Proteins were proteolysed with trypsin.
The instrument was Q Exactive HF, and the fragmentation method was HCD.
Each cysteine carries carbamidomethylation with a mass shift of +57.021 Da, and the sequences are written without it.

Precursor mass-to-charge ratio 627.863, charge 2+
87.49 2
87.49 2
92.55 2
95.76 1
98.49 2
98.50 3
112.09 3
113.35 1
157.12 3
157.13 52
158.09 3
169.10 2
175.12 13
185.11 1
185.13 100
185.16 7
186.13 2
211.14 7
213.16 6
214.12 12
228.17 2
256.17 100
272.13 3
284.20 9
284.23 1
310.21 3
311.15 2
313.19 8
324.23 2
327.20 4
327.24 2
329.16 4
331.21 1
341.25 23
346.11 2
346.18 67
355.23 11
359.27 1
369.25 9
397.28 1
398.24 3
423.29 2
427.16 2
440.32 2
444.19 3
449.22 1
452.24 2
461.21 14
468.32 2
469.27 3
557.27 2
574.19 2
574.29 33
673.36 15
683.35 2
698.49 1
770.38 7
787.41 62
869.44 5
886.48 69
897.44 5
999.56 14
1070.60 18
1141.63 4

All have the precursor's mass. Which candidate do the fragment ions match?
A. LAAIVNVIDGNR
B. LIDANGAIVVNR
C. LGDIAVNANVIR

Candidate A, LAAIVNVIDGNR. A count of matched b and y ions gives 14 for A, 2 for B and 2 for C.

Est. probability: 99%
Identified fragments: 112.09 -> R-NH3 immonium; 157.13 -> a2; 158.09 -> y1-NH3; 175.12 -> y1; 185.13 -> b2; 185.16 -> internal IV-CO; 186.13 -> internal VN-CO; 213.16 -> internal IV; 214.12 -> internal VN; 228.17 -> a3; 256.17 -> b3; 272.13 -> y2-NH3; 284.20 -> internal AIV; 313.19 -> internal VNV; 327.20 -> internal IVN; 329.16 -> y3-NH3; 341.25 -> a4; 346.18 -> y3; 355.23 -> internal AAIV; 369.25 -> b4; 444.19 -> y4-NH3; 461.21 -> y4; 468.32 -> b5; 557.27 -> y5-NH3; 574.29 -> y5; 673.36 -> y6; 770.38 -> y7-NH3; 787.41 -> y7; 869.44 -> y8-NH3; 886.48 -> y8; 999.56 -> y9; 1070.60 -> y10; 1141.63 -> y11